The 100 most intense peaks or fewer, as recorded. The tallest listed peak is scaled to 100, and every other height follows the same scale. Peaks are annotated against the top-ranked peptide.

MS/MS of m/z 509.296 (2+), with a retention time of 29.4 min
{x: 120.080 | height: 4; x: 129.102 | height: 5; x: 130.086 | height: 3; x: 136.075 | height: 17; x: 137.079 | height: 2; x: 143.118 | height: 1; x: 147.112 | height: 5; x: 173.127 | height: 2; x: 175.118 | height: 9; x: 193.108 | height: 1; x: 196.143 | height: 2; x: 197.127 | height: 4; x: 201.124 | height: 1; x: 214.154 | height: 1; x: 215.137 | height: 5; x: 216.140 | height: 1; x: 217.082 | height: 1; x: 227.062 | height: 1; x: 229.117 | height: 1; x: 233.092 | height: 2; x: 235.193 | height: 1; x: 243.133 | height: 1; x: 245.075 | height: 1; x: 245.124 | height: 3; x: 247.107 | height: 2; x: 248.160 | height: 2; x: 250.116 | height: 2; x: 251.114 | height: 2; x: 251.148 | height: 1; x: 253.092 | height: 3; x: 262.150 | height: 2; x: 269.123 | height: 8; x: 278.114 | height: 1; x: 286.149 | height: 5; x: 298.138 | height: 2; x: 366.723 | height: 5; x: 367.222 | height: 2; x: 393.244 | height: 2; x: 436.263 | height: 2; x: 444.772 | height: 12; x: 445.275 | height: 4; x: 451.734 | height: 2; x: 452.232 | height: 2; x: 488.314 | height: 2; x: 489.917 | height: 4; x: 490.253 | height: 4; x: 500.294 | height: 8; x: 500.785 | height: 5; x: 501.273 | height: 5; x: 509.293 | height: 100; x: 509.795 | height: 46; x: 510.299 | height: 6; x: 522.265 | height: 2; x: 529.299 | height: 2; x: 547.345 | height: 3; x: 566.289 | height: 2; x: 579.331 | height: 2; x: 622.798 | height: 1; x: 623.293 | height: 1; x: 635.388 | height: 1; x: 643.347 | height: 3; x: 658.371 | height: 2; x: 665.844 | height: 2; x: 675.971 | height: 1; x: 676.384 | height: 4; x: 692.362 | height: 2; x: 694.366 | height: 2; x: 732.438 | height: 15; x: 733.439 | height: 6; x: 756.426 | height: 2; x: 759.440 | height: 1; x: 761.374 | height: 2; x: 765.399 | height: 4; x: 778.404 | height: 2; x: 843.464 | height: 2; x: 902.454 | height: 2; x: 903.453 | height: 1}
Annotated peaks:
y1	175.118
y2	262.150
y4	488.314
y5	635.388
y6	732.438
y6^2	366.723
y7^2	444.772
b2	286.149
b5	643.347
b6	756.426
b7	843.464
y2-17	245.124
y7-17^2	436.263
b2-17	269.123
parent-18^2	500.294
parent-17^2	500.785
parent^2	509.293
internal LS-28	173.127
internal LS	201.124
immonium F	120.080
y6^2 isotope	367.222
y7^2 isotope	445.275
parent^2 isotope	509.795
parent^2 2nd isotope	510.299
y6 isotope	733.439
Best match: ERPFLLSR
Conf.: firm, 99%
Modified residues: none
Calculated mass: 1016.5767 Da
Matched intensity: 67%
Species: Caenorhabditis elegans
Neutral mass: 1016.577 Da

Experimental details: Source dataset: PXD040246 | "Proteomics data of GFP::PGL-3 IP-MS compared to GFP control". The sample was sourced from Caenorhabditis elegans. Conditions of this sample: material: embryos; treatment: heat stress (26 °C); extract: GFP-Trap immunoprecipitation. For digestion, trypsin was used. Instrument: Orbitrap Exploris 480; fragmentation: HCD.